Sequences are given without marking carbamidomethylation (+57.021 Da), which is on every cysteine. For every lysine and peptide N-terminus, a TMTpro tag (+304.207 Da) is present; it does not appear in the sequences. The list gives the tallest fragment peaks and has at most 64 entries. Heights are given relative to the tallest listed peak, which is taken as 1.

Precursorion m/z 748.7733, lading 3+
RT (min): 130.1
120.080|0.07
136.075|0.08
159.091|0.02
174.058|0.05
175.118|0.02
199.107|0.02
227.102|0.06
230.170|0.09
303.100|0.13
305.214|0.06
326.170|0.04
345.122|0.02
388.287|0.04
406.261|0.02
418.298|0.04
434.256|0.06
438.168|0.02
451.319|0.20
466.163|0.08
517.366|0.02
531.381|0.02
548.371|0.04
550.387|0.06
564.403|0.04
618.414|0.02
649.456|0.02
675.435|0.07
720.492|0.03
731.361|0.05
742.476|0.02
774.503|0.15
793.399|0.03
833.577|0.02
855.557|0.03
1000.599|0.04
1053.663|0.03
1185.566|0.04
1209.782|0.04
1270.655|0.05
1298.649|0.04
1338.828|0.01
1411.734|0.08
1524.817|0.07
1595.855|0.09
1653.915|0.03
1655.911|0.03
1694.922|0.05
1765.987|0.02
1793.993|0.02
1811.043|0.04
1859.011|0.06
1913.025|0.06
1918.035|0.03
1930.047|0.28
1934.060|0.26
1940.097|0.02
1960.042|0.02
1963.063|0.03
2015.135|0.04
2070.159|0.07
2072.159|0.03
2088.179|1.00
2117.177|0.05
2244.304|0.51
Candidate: ETSGNLEQLLLAVVK with a sodium ion in place of a proton (+21.982 Da) (unlocalised), high, 90%
Taxon: Mus musculus
Observed mass: 2243.298 Da
Peak assignments:
* 305.214 = tag ion
* 406.261 = a1
* 434.256 = b1
* 451.319 = y1
* 550.387 = y2
* 649.456 = y3
* 720.492 = y4
* 793.399 = b5
* 833.577 = y5
* 1185.566 = b8
* 1270.655 = a9
* 1298.649 = b9
* 1338.828 = y9
* 1411.734 = b10
* 1524.817 = b11
* 1595.855 = b12
* 1694.922 = b13
* 1765.987 = a14
* 1793.993 = b14
* 1811.043 = y14
* 2244.304 = precursor

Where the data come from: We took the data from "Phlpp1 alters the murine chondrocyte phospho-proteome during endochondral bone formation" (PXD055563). Sample origin: Mus musculus. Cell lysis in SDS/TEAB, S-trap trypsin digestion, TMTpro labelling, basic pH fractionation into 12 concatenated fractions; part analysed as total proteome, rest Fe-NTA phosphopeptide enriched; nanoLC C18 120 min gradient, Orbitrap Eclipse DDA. Conditions of this sample: material: chondrocytes; extract: total protein (unenriched); fraction: 01. Protease for the digest: trypsin.